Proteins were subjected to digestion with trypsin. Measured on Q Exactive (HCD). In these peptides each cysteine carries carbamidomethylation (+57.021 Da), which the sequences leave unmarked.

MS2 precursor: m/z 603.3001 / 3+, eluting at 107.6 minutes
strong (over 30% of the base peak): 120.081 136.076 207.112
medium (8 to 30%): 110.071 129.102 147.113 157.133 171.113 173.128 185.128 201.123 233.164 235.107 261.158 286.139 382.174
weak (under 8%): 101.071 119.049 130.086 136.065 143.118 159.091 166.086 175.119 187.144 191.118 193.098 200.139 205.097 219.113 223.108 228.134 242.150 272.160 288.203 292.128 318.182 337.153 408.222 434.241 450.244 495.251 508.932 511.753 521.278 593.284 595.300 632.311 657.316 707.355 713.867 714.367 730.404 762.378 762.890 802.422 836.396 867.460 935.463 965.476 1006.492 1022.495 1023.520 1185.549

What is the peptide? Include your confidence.
1. YAFLGAYGYGLHSFNK	secure, 99%

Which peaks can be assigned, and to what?
y1 = 147.113, y2 = 261.158, y3 = 408.222, y5 = 632.311, y7 = 802.422, y8 = 965.476, y9 = 1022.495, y9(2+) = 511.753, y10 = 1185.549, y10(2+) = 593.284, y13(2+) = 713.867, b2 = 235.107, b3 = 382.174, b4 = 495.251, b12(2+) = 657.316, y1-H2O = 129.102, y1-NH3 = 130.086, a2 = 207.112, int. LG-CO = 143.118, int. LG = 171.113, int. AF-CO = 191.118, int. AF = 219.113, int. LGA = 242.150, int. GAY = 292.128, int. FLG = 318.182, imm. H = 110.071, imm. F = 120.081, imm. Y = 136.076, y13(2+) M+1 = 714.367

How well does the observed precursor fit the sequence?
Referenced to the computed m/z of 603.2983, the error is +3.0 ppm.

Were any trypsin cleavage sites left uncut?
No.

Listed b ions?
b2, b3, b4 and b12.

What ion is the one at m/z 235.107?
For m/z 235.107, the assignment is b2: the first 2 residues (YA), charge 1+.